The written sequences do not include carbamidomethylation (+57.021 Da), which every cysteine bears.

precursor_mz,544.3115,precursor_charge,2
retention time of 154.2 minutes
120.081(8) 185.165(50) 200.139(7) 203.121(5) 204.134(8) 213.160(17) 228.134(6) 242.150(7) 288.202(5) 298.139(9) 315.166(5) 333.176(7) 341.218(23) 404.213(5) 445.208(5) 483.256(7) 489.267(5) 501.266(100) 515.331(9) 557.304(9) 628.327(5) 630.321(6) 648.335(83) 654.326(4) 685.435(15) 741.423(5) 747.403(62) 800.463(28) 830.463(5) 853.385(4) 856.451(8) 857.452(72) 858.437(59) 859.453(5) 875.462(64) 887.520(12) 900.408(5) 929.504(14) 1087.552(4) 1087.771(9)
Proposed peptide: VIQVFPAEGK (confident)
Precursor mass error: +1.0 ppm | Share of listed intensity explained: 79% | Bond coverage: 7 of 9 | Organism: Schaalia odontolytica | Neutral mass: 1086.608 Da | Stretches of unproven order: V1-I2, G9-K10
Fragment annotation:
  120.081 imm. F
  185.165 a2
  200.139 internal QV-28
  204.134 y2
  213.160 b2
  228.134 internal QV
  242.150 internal IQ
  298.139 internal PAE
  315.166 y3-18
  333.176 y3
  341.218 b3
  404.213 y4
  445.208 internal FPAE
  483.256 y5-18
  501.266 y5
  630.321 y6-18
  648.335 y6
  747.403 y7
  857.452 y8-18
  858.437 y8-17
  875.462 y8

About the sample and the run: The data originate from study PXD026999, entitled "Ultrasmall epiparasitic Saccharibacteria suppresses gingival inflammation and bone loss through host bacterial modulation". Sample source (organism): Schaalia odontolytica. Sample details: material: cell wall; medium: brain heart infusion (BHI) broth; time: 24 h growth; extract: mutanolysin-released cell wall proteins. The protease here was trypsin. The mass spectrometer used for acquisition was Orbitrap Fusion.